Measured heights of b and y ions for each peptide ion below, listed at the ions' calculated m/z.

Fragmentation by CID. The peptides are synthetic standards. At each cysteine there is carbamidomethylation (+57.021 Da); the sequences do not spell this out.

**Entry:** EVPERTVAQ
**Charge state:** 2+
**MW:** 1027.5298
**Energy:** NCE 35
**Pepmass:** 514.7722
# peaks
mz 147.076 abund 10 [y(1)]
mz 218.114 abund 80 [y(2)]
mz 229.118 abund 40 [b(2)]
mz 400.717 abund 1000 [y(7)++]
mz 800.426 abund 170 [y(7)]
mz 811.431 abund 30 [b(7)]
mz 882.468 abund 30 [b(8)]

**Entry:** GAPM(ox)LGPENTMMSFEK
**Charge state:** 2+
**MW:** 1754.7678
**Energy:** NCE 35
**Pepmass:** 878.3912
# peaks
mz 486.238 abund 40 [b(5)]
mz 510.256 abund 20 [y(4)]
mz 543.260 abund 40 [b(6)]
mz 641.296 abund 20 [y(5)]
mz 814.362 abund 1000 [y(14)++]
mz 987.427 abund 20 [y(8)]
mz 1213.523 abund 140 [y(10)]
mz 1246.526 abund 20 [b(12)]
mz 1270.544 abund 170 [y(11)]
mz 1383.628 abund 40 [y(12)]

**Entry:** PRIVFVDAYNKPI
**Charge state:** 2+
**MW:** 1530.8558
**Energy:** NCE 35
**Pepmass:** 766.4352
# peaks
mz 229.155 abund 170 [y(2)]
mz 254.161 abund 30 [b(2)]
mz 357.250 abund 60 [y(3)]
mz 367.245 abund 30 [b(3)]
mz 414.242 abund 20 [b(7)++]
mz 449.761 abund 40 [b(8)++]
mz 460.248 abund 40 [y(8)++]
mz 466.314 abund 170 [b(4)]
mz 471.293 abund 40 [y(4)]
mz 531.293 abund 40 [b(9)++]
mz 588.314 abund 70 [b(10)++]
mz 613.382 abund 150 [b(5)]
mz 634.356 abund 90 [y(5)]
mz 652.362 abund 860 [b(11)++]
mz 700.888 abund 340 [b(12)++]
mz 705.393 abund 420 [y(6)]
mz 712.450 abund 460 [b(6)]
mz 717.909 abund 20 [y(12)++]
mz 820.420 abund 120 [y(7)]
mz 827.477 abund 940 [b(7)]
mz 898.515 abund 430 [b(8)]
mz 919.488 abund 30 [y(8)]
mz 1061.578 abund 670 [b(9)]
mz 1066.557 abund 50 [y(9)]
mz 1165.625 abund 20 [y(10)]
mz 1175.621 abund 790 [b(10)]
mz 1278.709 abund 30 [y(11)]
mz 1303.716 abund 1000 [b(11)]

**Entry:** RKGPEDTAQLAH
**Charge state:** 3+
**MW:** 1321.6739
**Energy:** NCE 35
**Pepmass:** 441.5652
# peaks
mz 156.077 abund 390 [y(1)]
mz 220.142 abund 20 [b(4)++]
mz 227.114 abund 120 [y(2)]
mz 234.632 abund 20 [y(4)++]
mz 270.150 abund 40 [y(5)++]
mz 284.664 abund 60 [b(5)++]
mz 285.203 abund 60 [b(2)]
mz 320.674 abund 70 [y(6)++]
mz 340.198 abund 90 [y(3)]
mz 342.225 abund 540 [b(3)]
mz 378.188 abund 60 [y(7)++]
mz 392.701 abund 110 [b(7)++]
mz 428.220 abund 220 [b(8)++]
mz 468.257 abund 140 [y(4)]
mz 491.235 abund 20 [y(9)++]
mz 492.249 abund 190 [b(9)++]
mz 519.746 abund 70 [y(10)++]
mz 539.294 abund 360 [y(5)]
mz 548.791 abund 220 [b(10)++]
mz 568.320 abund 130 [b(5)]
mz 583.794 abund 20 [y(11)++]
mz 584.309 abund 1000 [b(11)++]
mz 640.341 abund 260 [y(6)]
mz 683.347 abund 130 [b(6)]
mz 755.368 abund 110 [y(7)]
mz 784.395 abund 30 [b(7)]
mz 855.432 abund 50 [b(8)]
mz 983.490 abund 20 [b(9)]

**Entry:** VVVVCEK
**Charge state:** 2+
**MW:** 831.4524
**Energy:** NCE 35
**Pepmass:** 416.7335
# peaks
mz 199.144 abund 320 [b(2)]
mz 298.213 abund 60 [b(3)]
mz 317.665 abund 20 [y(5)++]
mz 397.281 abund 20 [b(4)]
mz 436.186 abund 30 [y(3)]
mz 535.254 abund 130 [y(4)]
mz 634.323 abund 1000 [y(5)]
mz 733.391 abund 20 [y(6)]

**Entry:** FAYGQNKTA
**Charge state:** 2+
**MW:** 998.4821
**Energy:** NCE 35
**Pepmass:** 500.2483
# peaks
mz 191.103 abund 400 [y(2)]
mz 219.113 abund 360 [b(2)]
mz 319.198 abund 40 [y(3)]
mz 382.176 abund 240 [b(3)]
mz 391.196 abund 570 [y(7)++]
mz 405.201 abund 50 [b(7)++]
mz 426.714 abund 50 [y(8)++]
mz 433.241 abund 230 [y(4)]
mz 439.198 abund 70 [b(4)]
mz 455.725 abund 1000 [b(8)++]
mz 561.299 abund 60 [y(5)]
mz 567.256 abund 70 [b(5)]
mz 618.321 abund 410 [y(6)]
mz 681.299 abund 40 [b(6)]
mz 781.384 abund 900 [y(7)]
mz 809.394 abund 320 [b(7)]
mz 852.421 abund 60 [y(8)]
mz 910.442 abund 50 [b(8)]

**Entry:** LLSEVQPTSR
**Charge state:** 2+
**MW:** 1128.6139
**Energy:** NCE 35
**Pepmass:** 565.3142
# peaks
mz 227.175 abund 200 [b(2)]
mz 262.151 abund 20 [y(2)]
mz 314.207 abund 40 [b(3)]
mz 344.193 abund 20 [y(6)++]
mz 363.199 abund 20 [y(3)]
mz 443.250 abund 170 [b(4)]
mz 452.230 abund 280 [y(8)++]
mz 460.251 abund 830 [y(4)]
mz 508.772 abund 50 [y(9)++]
mz 542.318 abund 290 [b(5)]
mz 588.310 abund 620 [y(5)]
mz 670.377 abund 420 [b(6)]
mz 687.378 abund 270 [y(6)]
mz 816.421 abund 110 [y(7)]
mz 868.477 abund 20 [b(8)]
mz 903.453 abund 1000 [y(8)]
mz 955.509 abund 10 [b(9)]

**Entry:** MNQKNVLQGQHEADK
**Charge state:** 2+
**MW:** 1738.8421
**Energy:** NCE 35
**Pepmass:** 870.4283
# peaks
mz 333.177 abund 60 [y(3)]
mz 374.149 abund 60 [b(3)]
mz 462.219 abund 50 [y(4)]
mz 502.244 abund 20 [b(4)]
mz 599.278 abund 220 [y(5)]
mz 616.287 abund 80 [b(5)]
mz 639.822 abund 30 [b(11)++]
mz 683.857 abund 100 [y(12)++]
mz 704.344 abund 50 [b(12)++]
mz 715.356 abund 200 [b(6)]
mz 727.337 abund 20 [y(6)]
mz 739.862 abund 250 [b(13)++]
mz 747.887 abund 90 [y(13)++]
mz 784.358 abund 420 [y(7)]
mz 797.376 abund 1000 [b(14)++]
mz 804.908 abund 60 [y(14)++]
mz 828.440 abund 160 [b(7)]
mz 912.417 abund 130 [y(8)]
mz 956.498 abund 170 [b(8)]
mz 1013.520 abund 20 [b(9)]
mz 1025.501 abund 400 [y(9)]
mz 1124.569 abund 180 [y(10)]
mz 1141.578 abund 90 [b(10)]
mz 1238.612 abund 340 [y(11)]
mz 1278.637 abund 80 [b(11)]
mz 1366.707 abund 70 [y(12)]
mz 1407.680 abund 100 [b(12)]
mz 1478.717 abund 20 [b(13)]

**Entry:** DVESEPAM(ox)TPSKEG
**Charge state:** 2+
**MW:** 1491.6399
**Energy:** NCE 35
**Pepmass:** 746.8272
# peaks
mz 333.177 abund 42 [y(3)]
mz 344.145 abund 125 [b(3)]
mz 420.209 abund 42 [y(4)]
mz 431.177 abund 62 [b(4)]
mz 467.221 abund 21 [y(9)++]
mz 517.262 abund 354 [y(5)]
mz 560.220 abund 229 [b(5)]
mz 575.258 abund 104 [y(11)++]
mz 618.309 abund 312 [y(6)]
mz 639.780 abund 625 [y(12)++]
mz 644.790 abund 104 [b(12)++]
mz 657.273 abund 21 [b(6)]
mz 689.314 abund 62 [y(13)++]
mz 709.311 abund 562 [b(13)++]
mz 728.310 abund 417 [b(7)]
mz 765.345 abund 42 [y(7)]
mz 836.382 abund 42 [y(8)]
mz 875.345 abund 229 [b(8)]
mz 933.435 abund 1000 [y(9)]
mz 976.393 abund 229 [b(9)]
mz 1062.477 abund 104 [y(10)]
mz 1149.509 abund 208 [y(11)]
mz 1278.552 abund 42 [y(12)]
mz 1288.573 abund 83 [b(12)]